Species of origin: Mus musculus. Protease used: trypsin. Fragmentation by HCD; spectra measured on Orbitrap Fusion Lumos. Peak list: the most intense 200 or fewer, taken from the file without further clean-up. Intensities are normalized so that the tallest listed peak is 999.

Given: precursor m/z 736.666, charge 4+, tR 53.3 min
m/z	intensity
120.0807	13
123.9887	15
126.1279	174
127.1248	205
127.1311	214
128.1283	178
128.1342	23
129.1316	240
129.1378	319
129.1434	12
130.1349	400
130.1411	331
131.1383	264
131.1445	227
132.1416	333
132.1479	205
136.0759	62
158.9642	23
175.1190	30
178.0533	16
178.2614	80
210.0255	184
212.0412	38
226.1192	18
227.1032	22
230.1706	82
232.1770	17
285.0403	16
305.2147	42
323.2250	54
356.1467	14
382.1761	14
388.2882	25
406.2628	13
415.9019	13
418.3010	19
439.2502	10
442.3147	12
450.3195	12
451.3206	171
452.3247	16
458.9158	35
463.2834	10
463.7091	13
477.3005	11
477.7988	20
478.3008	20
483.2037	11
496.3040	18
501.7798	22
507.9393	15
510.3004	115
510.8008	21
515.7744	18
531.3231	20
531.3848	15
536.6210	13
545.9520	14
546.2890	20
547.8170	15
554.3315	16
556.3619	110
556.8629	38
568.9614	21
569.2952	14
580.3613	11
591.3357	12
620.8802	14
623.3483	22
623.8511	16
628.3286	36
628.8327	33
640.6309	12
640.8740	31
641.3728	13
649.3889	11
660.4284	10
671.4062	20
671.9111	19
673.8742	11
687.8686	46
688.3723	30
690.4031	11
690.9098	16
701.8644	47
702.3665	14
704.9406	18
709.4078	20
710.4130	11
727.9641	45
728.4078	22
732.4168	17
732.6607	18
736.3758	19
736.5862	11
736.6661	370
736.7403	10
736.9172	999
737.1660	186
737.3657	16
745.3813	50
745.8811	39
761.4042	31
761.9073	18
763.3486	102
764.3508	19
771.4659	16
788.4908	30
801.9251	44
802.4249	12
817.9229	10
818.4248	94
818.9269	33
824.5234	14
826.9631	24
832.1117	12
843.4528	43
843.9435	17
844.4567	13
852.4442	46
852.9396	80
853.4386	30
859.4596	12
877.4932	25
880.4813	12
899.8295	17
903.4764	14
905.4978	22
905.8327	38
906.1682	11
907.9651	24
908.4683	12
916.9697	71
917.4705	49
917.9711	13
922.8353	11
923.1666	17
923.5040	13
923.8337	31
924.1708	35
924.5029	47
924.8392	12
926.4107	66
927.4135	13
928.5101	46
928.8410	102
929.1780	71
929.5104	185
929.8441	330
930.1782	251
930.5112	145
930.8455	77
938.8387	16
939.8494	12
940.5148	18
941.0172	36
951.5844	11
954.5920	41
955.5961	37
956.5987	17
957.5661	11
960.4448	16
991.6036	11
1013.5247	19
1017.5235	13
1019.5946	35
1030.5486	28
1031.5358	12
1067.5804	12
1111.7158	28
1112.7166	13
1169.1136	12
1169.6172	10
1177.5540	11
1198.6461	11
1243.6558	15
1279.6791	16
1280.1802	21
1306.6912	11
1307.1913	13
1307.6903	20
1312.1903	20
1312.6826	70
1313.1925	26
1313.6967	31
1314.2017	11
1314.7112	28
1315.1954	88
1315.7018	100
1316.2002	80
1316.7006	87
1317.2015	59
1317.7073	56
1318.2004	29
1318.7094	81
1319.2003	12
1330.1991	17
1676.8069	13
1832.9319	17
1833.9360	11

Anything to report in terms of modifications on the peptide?
Yes - a TMTpro tag on the N-terminus, carbamidomethylation on C5, a TMTpro tag on K16 and a TMTpro tag on K17.

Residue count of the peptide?
17 residues in total.

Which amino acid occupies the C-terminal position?
K, that is, lysine.

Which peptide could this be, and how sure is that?
1) (tmtpro)-SRPPC(cam)QPQFSLTEPMK(tmtpro)K(tmtpro) [very strong]

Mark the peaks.
120.0807 -> immonium F, 126.1279 -> reporter, 127.1248 -> reporter, 127.1311 -> reporter, 128.1283 -> reporter, 128.1342 -> reporter, 129.1316 -> reporter, 129.1378 -> reporter, 129.1434 -> reporter, 130.1349 -> reporter, 130.1411 -> reporter, 131.1383 -> reporter, 131.1445 -> reporter, 132.1416 -> reporter, 132.1479 -> reporter, 305.2147 -> cleaved tag, 442.3147 -> y2²⁺, 451.3206 -> y1, 452.3247 -> y1 isotope, 483.2037 -> int PPC(cam)Q, 515.7744 -> b6²⁺, 531.3231 -> b2-NH3, 556.3619 -> y4²⁺, 556.8629 -> y4²⁺ isotope, 620.8802 -> y5²⁺, 628.3286 -> b8²⁺, 628.8327 -> b8²⁺ isotope, 671.4062 -> y6²⁺, 671.9111 -> y6²⁺ isotope, 701.8644 -> b9²⁺, 702.3665 -> b9²⁺ isotope, 736.6661 -> precursor⁴⁺, 736.9172 -> precursor⁴⁺ isotope, 737.1660 -> precursor⁴⁺ 2nd isotope, 745.3813 -> b10²⁺, 745.8811 -> b10²⁺ isotope, 771.4659 -> y8²⁺, 801.9251 -> b11²⁺, 802.4249 -> b11²⁺ isotope, 852.4442 -> b12²⁺, 852.9396 -> b12²⁺ isotope, 853.4386 -> b12²⁺ 2nd isotope, 907.9651 -> b13-H2O²⁺, 908.4683 -> b13-H2O²⁺ isotope, 916.9697 -> b13²⁺, 917.4705 -> b13²⁺ isotope, 917.9711 -> b13²⁺ 2nd isotope, 1013.5247 -> b6-NH3, 1030.5486 -> b6, 1111.7158 -> y4, 1112.7166 -> y4 isotope, 1198.6461 -> y15²⁺, 1832.9319 -> b13, 1833.9360 -> b13 isotope

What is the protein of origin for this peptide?
BRISC and BRCA1-A complex member 1 (Babam1, Q3UI43), residues 222 to 238.

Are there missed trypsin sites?
1; cleavage was missed after K16.

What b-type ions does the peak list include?
b6, b8, b9, b10, b11, b12 and b13.